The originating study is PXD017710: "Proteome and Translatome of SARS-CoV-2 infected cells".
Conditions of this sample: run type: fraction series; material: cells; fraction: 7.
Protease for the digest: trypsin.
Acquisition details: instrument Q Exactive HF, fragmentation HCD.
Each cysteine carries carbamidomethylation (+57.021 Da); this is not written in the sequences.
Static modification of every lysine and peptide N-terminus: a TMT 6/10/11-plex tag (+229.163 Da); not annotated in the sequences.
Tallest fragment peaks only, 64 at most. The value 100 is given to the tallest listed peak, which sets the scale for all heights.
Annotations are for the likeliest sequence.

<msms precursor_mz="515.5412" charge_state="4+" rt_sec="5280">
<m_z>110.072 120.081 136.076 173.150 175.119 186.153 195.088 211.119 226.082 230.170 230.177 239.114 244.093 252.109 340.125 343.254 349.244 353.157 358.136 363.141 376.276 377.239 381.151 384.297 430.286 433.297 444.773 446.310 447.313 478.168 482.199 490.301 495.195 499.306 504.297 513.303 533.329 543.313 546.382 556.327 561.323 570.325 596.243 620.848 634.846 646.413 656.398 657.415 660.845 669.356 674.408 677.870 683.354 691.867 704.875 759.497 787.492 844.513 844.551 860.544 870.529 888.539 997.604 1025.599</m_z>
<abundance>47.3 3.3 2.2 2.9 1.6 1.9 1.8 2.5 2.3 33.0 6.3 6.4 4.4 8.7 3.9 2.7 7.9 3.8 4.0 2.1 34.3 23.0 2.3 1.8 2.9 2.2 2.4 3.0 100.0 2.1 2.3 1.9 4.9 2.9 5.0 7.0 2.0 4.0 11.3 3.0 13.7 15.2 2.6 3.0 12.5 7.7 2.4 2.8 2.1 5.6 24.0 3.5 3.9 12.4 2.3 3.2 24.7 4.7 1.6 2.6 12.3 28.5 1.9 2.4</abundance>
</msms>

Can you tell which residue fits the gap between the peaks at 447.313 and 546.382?
Subtraction gives 99.069, which matches the residue mass of valine (V) (99.068).

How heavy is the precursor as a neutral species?
Taking the proton mass 1.00728 off the m/z and then multiplying by 4 gives 2058.136 Da.

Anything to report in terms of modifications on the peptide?
Negative.

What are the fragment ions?
376.276 y(1) +K, 447.313 y(2) +A, 546.382 y(3) +V, 377.239 b(1) +F, 561.323 b(3) +PS, 674.408 b(4) +L, 787.492 b(5) +L, 888.539 b(6) +T, 1025.599 b(7) +H, 513.303 b(7)^2, 570.325 b(8)^2 +N, 634.846 b(9)^2 +E, 691.867 b(10)^2 +N, 430.286 y(2)-NH3, 543.313 b(3)-H2O, 656.398 b(4)-H2O, 870.529 b(6)-H2O, 504.297 b(7)-H2O^2, 683.354 b(10)-NH3^2, 349.244 a(1), 533.329 a(3), 646.413 a(4), 759.497 a(5), 860.544 a(6), 997.604 a(7), 211.119 internal TH-CO, 226.082 internal NE-H2O, 239.114 internal TH, 244.093 internal NE, 252.109 internal HN, 340.125 internal NEN-H2O, 353.157 internal THN, 358.136 internal NEN, 363.141 internal HNE-H2O, 381.151 internal HNE, 482.199 internal THNE, 495.195 internal HNEN, 110.072 H immonium, 120.081 F immonium, 230.170 intact tag

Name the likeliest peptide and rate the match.
FPSLLTHNENMVAK 0.99

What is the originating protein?
Large ribosomal subunit protein uL1 (RPL10A, P62906), residues 134 to 147.

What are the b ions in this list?
b1, b3, b4, b5, b6, b7, b8, b9 and b10.